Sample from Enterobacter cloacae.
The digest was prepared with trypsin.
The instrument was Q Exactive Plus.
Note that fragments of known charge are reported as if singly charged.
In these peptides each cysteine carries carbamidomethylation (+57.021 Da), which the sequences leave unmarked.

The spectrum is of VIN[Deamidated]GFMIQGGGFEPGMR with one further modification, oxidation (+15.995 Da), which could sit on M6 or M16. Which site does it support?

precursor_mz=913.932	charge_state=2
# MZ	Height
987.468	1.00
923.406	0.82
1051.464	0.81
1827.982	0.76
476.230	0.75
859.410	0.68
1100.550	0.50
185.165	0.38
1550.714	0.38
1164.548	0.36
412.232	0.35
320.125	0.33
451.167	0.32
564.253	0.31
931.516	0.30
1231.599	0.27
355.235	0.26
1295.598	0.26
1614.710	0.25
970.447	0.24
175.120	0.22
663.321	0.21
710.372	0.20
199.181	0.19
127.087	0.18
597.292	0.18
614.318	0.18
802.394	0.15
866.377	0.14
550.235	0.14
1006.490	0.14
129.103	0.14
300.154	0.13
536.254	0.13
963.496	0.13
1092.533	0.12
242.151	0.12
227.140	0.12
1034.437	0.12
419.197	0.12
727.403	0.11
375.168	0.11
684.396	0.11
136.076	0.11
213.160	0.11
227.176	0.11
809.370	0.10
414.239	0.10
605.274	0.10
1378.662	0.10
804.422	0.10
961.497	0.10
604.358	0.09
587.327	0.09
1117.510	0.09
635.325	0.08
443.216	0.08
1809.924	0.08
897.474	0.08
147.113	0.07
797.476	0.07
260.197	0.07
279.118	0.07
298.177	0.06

There is a fit between y4 at 476.230, y9 at 923.406 and y10 at 1051.464 and M16, and none between y4 at 476.230, y9 at 923.406 and y10 at 1051.464 and M6. M16 is the modified position, so the peptide reads VIN[Deamidated]GFMIQGGGFEPGM[Oxidation]R.

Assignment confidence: high, 90%
Not ruled out: VIN[Deamidated]GFMIQGGGFEP[Oxidation]GMR [very low, 5%]
Peak identities, taking the likeliest candidate: 175.120 -> y1, 185.165 -> a2, 213.160 -> b2, 320.125 -> internal-N[Deamidated]GF, 412.232 -> y4-CH4SO, 451.167 -> internal-N[Deamidated]GFM, 476.230 -> y4, 605.274 -> y5, 635.325 -> a6, 663.321 -> b6, 802.394 -> y8-CH4SO, 809.370 -> y7, 859.410 -> y9-CH4SO, 866.377 -> y8, 923.406 -> y9, 961.497 -> b9, 987.468 -> y10-CH4SO, 1034.437 -> y10-NH3, 1051.464 -> y10, 1100.550 -> y11-CH4SO, 1164.548 -> y11, 1231.599 -> y12-CH4SO, 1295.598 -> y12, 1378.662 -> y13-CH4SO, 1550.714 -> y15-CH4SO, 1614.710 -> y15